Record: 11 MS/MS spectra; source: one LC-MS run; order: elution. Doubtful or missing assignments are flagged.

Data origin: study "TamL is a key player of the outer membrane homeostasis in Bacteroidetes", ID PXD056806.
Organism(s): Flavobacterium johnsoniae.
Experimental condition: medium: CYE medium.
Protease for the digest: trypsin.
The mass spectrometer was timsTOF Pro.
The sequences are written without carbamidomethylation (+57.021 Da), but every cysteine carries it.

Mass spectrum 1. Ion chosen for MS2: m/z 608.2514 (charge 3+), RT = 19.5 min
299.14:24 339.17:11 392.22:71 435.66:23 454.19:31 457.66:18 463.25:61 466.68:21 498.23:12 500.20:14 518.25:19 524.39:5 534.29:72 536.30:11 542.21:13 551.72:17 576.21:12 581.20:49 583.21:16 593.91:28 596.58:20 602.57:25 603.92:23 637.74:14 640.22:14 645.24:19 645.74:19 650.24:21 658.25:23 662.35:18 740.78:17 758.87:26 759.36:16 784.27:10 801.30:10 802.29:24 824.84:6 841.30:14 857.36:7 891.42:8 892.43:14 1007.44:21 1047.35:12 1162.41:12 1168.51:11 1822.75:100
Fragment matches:
y4 392.22
y5 463.25
y6 534.29
y7 662.35
y9 891.42
b4 542.21
b7 801.30
b8^2 466.68
b9 1047.35
b10^2 581.20
b11^2 645.24
y8-17 759.36
b5-17 640.22
b7-17 784.27
b8-18^2 457.66
parent-17^3 602.57
parent 1822.75
b11^2 iso1 645.74
Leading candidate: CPFHN[Deamidated]GSMDNQAASGTK
Certainty: 95%
Mods: deamidation on N5 | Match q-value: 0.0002 | Neutral mass: 1821.732 Da

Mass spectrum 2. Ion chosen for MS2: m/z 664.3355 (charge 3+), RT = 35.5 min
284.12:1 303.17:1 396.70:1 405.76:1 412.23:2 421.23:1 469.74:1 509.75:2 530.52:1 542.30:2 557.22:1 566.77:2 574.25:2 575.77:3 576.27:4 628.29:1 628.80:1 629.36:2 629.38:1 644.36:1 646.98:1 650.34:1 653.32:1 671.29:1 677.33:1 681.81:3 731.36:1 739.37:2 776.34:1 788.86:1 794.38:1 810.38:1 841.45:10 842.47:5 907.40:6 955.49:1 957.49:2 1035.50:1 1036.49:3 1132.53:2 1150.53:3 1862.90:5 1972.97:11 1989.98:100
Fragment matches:
y6 629.38
y8 841.45
y8^2 421.23
y9 955.49
y10^2 542.30
y12^2 650.34
y17 1862.90
b9 1036.49
b10 1150.53
b10^2 575.77
b12^2 681.81
b13^2 731.36
y8-18^2 412.23
y9-17^2 469.74
b3-17 284.12
b7-17 776.34
b9-18^2 509.75
b10-18 1132.53
b10-18^2 566.77
Leading candidate: KGDYLDTN[Deamidated]KNPDVNLGAR
Certainty: 75%
Neutral mass: 1989.985 Da

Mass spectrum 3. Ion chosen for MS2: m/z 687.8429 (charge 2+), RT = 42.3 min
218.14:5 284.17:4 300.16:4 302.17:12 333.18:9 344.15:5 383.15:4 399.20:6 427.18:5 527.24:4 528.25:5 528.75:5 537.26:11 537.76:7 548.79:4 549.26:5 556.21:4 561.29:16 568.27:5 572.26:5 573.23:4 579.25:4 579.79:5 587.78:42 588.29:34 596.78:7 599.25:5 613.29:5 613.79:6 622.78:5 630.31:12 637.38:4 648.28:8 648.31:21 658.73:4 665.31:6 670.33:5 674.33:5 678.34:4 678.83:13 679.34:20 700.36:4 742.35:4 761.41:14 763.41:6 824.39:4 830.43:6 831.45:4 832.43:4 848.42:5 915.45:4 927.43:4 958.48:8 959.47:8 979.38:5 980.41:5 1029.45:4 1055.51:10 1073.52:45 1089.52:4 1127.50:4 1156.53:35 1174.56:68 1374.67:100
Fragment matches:
y3 333.18
y5 561.29
y6 648.31
y7 761.41
y8 848.42
y10 1073.52
y10^2 537.26
y11 1174.56
y11^2 587.78
b3 302.17
b5 527.24
y6-18 630.31
y8-18 830.43
y9-18 958.48
y9-17 959.47
y10-18 1055.51
y10-18^2 528.25
y10-17^2 528.75
y11-18 1156.53
parent-18^2 678.83
parent-17^2 679.34
parent 1374.67
int(DLD) 344.15
Leading candidate: SITN[Ammonia-loss]QSLSDLDAK
Certainty: 70%
Neutral mass: 1373.671 Da

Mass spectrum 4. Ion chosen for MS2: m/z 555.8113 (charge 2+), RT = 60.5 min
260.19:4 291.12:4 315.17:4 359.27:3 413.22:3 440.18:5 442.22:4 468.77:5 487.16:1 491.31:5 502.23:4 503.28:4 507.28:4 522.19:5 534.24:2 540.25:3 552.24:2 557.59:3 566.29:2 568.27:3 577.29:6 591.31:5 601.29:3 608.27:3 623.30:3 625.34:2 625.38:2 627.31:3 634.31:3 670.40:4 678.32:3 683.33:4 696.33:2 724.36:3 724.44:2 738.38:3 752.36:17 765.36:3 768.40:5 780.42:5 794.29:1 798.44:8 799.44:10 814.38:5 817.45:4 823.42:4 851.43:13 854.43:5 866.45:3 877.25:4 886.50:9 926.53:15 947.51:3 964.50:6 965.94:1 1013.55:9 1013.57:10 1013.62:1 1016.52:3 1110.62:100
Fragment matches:
y2 260.19
y3 359.27
y6 798.44
y7 926.53
y8 1013.57
y8^2 507.28
b4 442.22
b6 752.36
b7 851.43
b8 964.50
y6-18 780.42
a6 724.36
parent 1110.62
int(EYF) 440.18
int(KEYF) 568.27
Leading candidate: PSKEYFVLK
Certainty: 99%
Mods: none | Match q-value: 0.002 | Neutral mass: 1109.608 Da

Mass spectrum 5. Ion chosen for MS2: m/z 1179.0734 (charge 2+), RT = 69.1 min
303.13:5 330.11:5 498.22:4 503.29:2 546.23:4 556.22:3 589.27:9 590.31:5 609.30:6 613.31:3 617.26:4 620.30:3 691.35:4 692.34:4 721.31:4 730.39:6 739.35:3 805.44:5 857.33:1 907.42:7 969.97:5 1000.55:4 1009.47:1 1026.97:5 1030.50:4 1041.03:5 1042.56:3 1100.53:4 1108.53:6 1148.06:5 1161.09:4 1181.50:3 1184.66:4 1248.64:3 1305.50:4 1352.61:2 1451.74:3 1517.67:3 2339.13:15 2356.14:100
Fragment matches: none
Leading candidate: not identified
Neutral mass: 2356.132 Da

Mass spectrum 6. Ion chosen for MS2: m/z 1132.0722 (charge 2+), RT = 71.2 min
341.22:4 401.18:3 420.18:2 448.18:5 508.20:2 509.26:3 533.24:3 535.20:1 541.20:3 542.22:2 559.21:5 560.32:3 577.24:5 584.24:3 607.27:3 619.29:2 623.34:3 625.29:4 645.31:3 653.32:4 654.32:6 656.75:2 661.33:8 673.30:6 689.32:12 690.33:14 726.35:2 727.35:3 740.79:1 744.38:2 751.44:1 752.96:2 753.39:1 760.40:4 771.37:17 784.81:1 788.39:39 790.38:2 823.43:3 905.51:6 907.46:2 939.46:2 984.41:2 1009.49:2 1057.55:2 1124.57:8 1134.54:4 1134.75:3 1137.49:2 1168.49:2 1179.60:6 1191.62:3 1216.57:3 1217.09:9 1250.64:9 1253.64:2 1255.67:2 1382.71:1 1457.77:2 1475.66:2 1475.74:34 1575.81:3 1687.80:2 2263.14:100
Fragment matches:
y5 653.32
y9 1009.49
y11 1179.60
y12 1250.64
y14 1475.74
b4 448.18
b6 689.32
b7 788.39
b14 1382.71
b5-17 559.21
b7-17 771.37
a6 661.33
a7 760.40
parent 2263.14
Leading candidate: ANDFQIVPQAGLAGEVYQTNK
Certainty: 90%
Mods: none | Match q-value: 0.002 | Neutral mass: 2262.130 Da

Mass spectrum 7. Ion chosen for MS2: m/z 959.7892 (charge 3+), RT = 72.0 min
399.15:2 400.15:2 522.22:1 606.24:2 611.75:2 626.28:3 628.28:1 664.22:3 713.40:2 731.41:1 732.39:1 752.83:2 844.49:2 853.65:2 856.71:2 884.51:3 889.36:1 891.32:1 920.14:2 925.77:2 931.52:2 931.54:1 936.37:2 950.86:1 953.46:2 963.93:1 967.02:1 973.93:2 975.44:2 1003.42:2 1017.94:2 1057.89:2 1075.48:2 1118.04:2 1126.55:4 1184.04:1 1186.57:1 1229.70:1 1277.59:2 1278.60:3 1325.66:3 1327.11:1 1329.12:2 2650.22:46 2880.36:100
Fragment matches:
y7 731.41
y8 844.49
y9 931.52
y12 1229.70
y23^2 1126.55
y24^2 1184.04
y27 2650.22
b6 626.28
y7-18 713.40
y23-17^2 1118.04
Leading candidate: NIPDADPESGLGSNVGSQGLSIGSLPTTR with a calcium ion in place of two protons (+37.947 Da) (unlocalised)
Certainty: 40%
Neutral mass: 2876.346 Da

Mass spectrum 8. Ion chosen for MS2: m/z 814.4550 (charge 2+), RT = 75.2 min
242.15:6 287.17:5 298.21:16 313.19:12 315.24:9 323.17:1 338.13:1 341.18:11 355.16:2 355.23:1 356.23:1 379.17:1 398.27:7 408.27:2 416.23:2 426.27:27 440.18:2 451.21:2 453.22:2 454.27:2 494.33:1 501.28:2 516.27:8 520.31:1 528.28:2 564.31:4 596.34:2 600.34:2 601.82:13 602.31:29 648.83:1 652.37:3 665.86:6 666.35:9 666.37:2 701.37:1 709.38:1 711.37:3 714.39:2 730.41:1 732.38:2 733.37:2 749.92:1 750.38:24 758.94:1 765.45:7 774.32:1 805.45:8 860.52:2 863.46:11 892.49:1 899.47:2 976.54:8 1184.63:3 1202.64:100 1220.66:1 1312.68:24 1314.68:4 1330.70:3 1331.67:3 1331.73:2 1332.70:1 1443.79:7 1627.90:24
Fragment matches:
y3 287.17
y5 516.27
y7 750.38
y8 863.46
y9 976.54
y11 1202.64
y11^2 601.82
y12 1330.70
y12^2 665.86
y13 1443.79
b3 298.21
b4 426.27
b6 652.37
b7 765.45
y7-18 732.38
y11-18 1184.63
y12-18 1312.68
b8-18 860.52
a4 398.27
parent-18^2 805.45
parent 1627.90
int(AIQ) 313.19
int(QPE) 355.16
int(PELLF) 600.34
y12^2 iso1 666.35
Leading candidate: LAIQPELLFSTQGT[Dehydrated]K
Certainty: 75%
Close rivals: LAIQPELLFST[Dehydrated]QGTK (10%)
The site of the modification is ambiguous.
Neutral mass: 1626.895 Da

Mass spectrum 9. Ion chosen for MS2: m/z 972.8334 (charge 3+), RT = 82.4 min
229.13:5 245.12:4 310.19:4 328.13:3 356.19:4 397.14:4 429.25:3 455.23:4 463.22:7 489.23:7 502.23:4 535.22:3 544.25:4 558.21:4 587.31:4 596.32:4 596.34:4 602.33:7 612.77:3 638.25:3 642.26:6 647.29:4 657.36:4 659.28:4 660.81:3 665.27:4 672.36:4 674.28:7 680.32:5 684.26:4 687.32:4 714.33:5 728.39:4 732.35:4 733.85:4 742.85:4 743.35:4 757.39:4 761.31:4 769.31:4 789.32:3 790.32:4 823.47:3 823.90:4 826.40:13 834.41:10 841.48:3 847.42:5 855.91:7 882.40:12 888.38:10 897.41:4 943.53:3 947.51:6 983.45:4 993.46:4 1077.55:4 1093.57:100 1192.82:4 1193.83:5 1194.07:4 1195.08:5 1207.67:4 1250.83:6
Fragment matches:
y4 463.22
y7 826.40
y10 1093.57
b6 769.31
b7 882.40
b8 983.45
y2-17 245.12
int(QGGL) 356.19
Leading candidate: NTYFN[Deamidated]QITASTQGGLIIPGIYSLSNSR
Certainty: 25%
Close rivals: NTYFNQ[Deamidated]ITASTQGGLIIPGIYSLSNSR (20%); N[Deamidated]TYFNQITASTQGGLIIPGIYSLSNSR (10%)
The site of the modification is ambiguous.
Neutral mass: 2915.478 Da

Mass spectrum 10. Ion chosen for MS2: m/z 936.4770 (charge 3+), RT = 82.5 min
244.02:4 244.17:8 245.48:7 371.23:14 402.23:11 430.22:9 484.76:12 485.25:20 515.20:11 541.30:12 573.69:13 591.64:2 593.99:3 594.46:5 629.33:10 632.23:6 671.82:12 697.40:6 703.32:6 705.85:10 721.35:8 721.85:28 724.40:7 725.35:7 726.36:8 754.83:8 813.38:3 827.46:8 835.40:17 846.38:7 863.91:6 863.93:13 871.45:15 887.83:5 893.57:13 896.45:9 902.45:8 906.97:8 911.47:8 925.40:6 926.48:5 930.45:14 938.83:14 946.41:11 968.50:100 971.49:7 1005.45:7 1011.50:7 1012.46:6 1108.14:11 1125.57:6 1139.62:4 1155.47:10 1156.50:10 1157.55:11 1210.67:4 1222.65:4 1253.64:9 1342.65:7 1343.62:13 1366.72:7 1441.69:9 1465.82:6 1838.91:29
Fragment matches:
y2 244.17
y6 629.33
y8 871.45
y9 968.50
y9^2 484.76
y10^2 541.30
y12 1253.64
y13 1366.72
b5 430.22
b8 703.32
b10 946.41
b14 1441.69
y14-18^2 724.40
b9-18 813.38
a5 402.23
parent-18^3 930.45
Leading candidate: GTASLN[Deamidated]GTQDPLWVLDGLPLEGNDVPK
Certainty: 85%
Mods: deamidation on N6 | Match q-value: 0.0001 | Neutral mass: 2806.409 Da

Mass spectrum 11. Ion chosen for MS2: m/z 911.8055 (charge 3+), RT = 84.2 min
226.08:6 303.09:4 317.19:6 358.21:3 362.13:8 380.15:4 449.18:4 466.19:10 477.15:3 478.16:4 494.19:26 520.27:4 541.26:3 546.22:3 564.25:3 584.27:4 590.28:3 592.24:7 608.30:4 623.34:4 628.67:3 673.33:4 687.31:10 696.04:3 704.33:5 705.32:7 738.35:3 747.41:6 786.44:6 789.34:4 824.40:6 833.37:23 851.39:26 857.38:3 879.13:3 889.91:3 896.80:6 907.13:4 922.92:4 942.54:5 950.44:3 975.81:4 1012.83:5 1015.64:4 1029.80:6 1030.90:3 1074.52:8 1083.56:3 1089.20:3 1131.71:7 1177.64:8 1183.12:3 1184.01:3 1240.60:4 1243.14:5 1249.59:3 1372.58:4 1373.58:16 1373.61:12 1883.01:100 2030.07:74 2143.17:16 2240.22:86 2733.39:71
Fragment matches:
y17 1883.01
y18 2030.07
y19 2143.17
y20 2240.22
y21^2 1177.64
b3 380.15
b4 494.19
b6 704.33
b7 851.39
b3-18 362.13
a4 466.19
parent 2733.39
Leading candidate: YSENPLFPIANTIADINIDMIGRR
Certainty: 60%
Neutral mass: 2732.395 Da